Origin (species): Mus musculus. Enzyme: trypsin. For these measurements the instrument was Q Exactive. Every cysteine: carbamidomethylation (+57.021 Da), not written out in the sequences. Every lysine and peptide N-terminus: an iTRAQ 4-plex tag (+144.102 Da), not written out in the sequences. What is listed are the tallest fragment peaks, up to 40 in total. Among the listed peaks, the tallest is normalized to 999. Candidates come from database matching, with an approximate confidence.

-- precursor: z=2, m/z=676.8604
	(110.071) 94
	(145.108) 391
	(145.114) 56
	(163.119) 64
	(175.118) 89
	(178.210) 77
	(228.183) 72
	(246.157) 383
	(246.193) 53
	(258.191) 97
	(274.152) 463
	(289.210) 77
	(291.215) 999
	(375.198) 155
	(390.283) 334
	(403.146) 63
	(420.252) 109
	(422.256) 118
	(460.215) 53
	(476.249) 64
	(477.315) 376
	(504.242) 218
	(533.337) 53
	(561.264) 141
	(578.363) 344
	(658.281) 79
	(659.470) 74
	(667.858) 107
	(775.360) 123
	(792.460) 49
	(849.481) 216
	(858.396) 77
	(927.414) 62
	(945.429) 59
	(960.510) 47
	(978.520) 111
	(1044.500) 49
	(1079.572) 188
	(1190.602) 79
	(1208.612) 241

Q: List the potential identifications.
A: {"ETEGDVTSVK": "99%"}

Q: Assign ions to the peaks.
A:
291.22	y1 +K
390.28	y2 +V
477.32	y3 +S
578.36	y4 +T
792.46	y6 +DV
849.48	y7 +G
978.52	y8 +E
1079.57	y9 +T
274.15	b1 +E
375.20	b2 +T
504.24	b3 +E
561.26	b4 +G
775.36	b6 +DV
960.51	y8-H2O
658.28	b5-H2O
858.40	b7-H2O
945.43	b8-H2O
1044.50	b9-H2O
246.16	a1
476.25	a3
667.86	prec-H2O^2
403.15	int. TEGD
145.11	whole tag

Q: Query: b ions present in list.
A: b1, b2, b3, b4 and b6.